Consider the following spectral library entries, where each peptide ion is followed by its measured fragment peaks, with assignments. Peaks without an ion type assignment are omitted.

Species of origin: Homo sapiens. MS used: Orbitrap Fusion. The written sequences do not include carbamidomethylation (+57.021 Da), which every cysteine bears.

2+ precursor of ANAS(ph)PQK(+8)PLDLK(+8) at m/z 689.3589
137.1146	259 y_1-H2O
155.1248	399 y_1
186.0847	162 b_2
226.1161	98 internal PQ
250.1971	105 y_2-H2O
268.2075	999 y_2
326.1414	116 b_4-H3PO4
362.2225	103 internal PQK(+8)
383.2326	109 y_3
423.1954	56 b_5-H3PO4
439.2492	86 internal PLDL
477.7968	87 y_8^2+
512.3061	104 y_9-H3PO4^2+
547.8227	307 y_10-H3PO4^2+
551.2526	106 b_6-H3PO4
575.3584	82 y_5-H2O
593.3665	468 y_5
640.3597	947 precursor-H3PO4^2+
687.3588	189 b_7-H3PO4
729.4713	117 y_6
954.5745	204 y_8
1012.5081	354 b_10-H3PO4
1094.6359	74 y_10-H3PO4
1110.4910	118 b_10
Estimated confidence: 99%

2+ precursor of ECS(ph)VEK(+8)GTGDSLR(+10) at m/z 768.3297
185.1249	163 y_1
248.1472	95 internal EK(+8)-H2O
266.1537	64 internal EK(+8)
272.0662	133 b_2-H2O
290.0808	51 b_2
321.1518	264 y_6-NH3^2+
359.0990	112 b_3-H3PO4
385.2386	445 y_3
426.2330	162 y_8^2+
540.2836	152 y_10^2+
557.2822	144 y_5
558.2930	52 y_5 isotope
574.7963	722 y_11-H3PO4^2+
658.3336	123 y_6
715.3483	999 y_7
719.3325	529 precursor-H3PO4^2+
723.3076	54 b_6-H3PO4
759.3109	421 precursor-H2O^2+
759.8129	623 precursor-NH3^2+
851.4540	515 y_8
962.4800	66 y_9-H2O
980.4935	407 y_9
1079.5548	213 y_10
1148.5780	117 y_11-H3PO4
Estimated confidence: 99%